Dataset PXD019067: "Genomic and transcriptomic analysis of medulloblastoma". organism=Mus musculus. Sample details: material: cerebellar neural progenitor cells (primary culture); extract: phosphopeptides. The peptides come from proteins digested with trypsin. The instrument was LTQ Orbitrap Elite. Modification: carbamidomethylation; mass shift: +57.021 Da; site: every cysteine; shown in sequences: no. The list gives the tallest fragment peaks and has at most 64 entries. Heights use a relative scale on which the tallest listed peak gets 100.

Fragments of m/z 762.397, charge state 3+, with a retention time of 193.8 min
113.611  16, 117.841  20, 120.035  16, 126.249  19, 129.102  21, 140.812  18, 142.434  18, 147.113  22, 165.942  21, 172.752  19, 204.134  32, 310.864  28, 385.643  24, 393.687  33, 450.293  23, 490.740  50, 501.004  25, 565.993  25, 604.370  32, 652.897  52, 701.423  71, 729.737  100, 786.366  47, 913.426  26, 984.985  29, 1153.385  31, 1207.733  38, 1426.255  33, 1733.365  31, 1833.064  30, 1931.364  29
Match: KGPRT[Phospho]PS[Phospho]PPPPILEDIILGK
Estimated confidence: 90%
Mods: phosphorylation on T5 and phosphorylation on S7
Elemental formula: C98H167N25O33P2
Monoisotopic mass: 2284.1633 Da
Explained intensity: 54%
Cleavages seen: 6 of 19
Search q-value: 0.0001
Source protein: Zinc finger CCCH domain-containing protein 13 (Zc3h13, E9Q784)
Location: 259-278
Taxon: Mus musculus
Measured neutral mass: 2284.169 Da
Order taken from the database: K1-S7, P10-I17
Fragment assignments: y1-H2O = 129.102, y1 = 147.113, y2 = 204.134, b7-H3PO4^2+ = 393.687, b9-H3PO4^2+ = 490.740, y11^2+ = 604.370, y12^2+ = 652.897, y13^2+ = 701.423, prec-H3PO4^3+ = 729.737, b7-H3PO4 = 786.366, b17^2+ = 984.985, y11 = 1207.733